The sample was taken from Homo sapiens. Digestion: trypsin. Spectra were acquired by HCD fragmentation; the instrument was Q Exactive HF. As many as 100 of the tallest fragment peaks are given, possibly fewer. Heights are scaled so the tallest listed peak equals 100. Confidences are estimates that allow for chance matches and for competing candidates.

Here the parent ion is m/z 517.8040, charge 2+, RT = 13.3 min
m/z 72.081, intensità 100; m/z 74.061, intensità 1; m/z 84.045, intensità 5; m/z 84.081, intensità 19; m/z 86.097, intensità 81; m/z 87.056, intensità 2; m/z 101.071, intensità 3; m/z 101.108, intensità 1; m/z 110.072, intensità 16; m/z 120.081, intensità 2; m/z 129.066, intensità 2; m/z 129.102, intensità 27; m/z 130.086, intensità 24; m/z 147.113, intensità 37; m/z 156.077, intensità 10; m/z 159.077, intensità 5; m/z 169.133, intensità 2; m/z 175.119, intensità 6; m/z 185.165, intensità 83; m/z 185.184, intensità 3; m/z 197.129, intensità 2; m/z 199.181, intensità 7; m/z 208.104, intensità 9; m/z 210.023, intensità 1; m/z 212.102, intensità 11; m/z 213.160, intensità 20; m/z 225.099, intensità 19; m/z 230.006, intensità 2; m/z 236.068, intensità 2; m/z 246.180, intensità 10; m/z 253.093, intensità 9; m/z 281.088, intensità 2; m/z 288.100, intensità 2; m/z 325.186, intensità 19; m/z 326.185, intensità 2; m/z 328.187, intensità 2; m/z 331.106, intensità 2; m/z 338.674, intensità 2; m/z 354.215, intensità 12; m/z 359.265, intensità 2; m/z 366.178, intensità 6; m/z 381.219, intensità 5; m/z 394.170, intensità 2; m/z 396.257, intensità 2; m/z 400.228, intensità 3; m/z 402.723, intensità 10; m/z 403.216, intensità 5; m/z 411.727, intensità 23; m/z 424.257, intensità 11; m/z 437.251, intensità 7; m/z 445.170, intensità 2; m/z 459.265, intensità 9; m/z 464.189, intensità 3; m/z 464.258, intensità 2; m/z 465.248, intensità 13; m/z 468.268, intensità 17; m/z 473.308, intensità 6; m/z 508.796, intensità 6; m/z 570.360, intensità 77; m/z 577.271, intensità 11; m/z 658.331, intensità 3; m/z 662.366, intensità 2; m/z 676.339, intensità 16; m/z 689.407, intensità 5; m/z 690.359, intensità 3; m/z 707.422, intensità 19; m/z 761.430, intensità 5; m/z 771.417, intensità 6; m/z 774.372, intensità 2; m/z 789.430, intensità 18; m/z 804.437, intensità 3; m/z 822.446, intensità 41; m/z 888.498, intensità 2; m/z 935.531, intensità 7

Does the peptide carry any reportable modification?
Yes, the following: deamidation on N3.

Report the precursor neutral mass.
1033.593 Da, obtained as 2 × (m/z − 1.00728).

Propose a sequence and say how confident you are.
VLN(deam)HPNIVK
Confidence: 99%

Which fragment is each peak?
m/z 147.113: y1
m/z 246.180: y2
m/z 359.265: y3
m/z 473.308: y4
m/z 570.360: y5
m/z 707.422: y6
m/z 354.215: y6++
m/z 822.446: y7
m/z 411.727: y7++
m/z 935.531: y8
m/z 468.268: y8++
m/z 213.160: b2
m/z 328.187: b3
m/z 465.248: b4
m/z 676.339: b6
m/z 338.674: b6++
m/z 789.430: b7
m/z 888.498: b8
m/z 129.102: y1-H2O
m/z 130.086: y1-NH3
m/z 403.216: y7-NH3++
m/z 658.331: b6-H2O
m/z 771.417: b7-H2O
m/z 185.165: a2
m/z 437.251: a4
m/z 761.430: a7
m/z 508.796: p-H2O++
m/z 212.102: int. PN
m/z 225.099: int. N(deam)H-CO
m/z 253.093: int. N(deam)H
m/z 325.186: int. PNI
m/z 366.178: int. LN(deam)H
m/z 424.257: int. PNIV
m/z 464.189: int. N(deam)HPN
m/z 72.081: imm. V
m/z 84.081: imm. K-NH3
m/z 86.097: imm. L/I
m/z 87.056: imm. N
m/z 101.108: imm. K
m/z 110.072: imm. H

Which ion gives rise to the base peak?
m/z 72.081 is identified as imm. V, representing the immonium ion of valine.

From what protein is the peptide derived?
Serine/threonine-protein kinase MARK2 (MARK2, Q7KZI7), residues 106 to 114.

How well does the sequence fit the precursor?
A theoretical m/z of 517.8033 puts the error at +1.4 ppm.

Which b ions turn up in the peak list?
b2, b3, b4, b6, b7 and b8.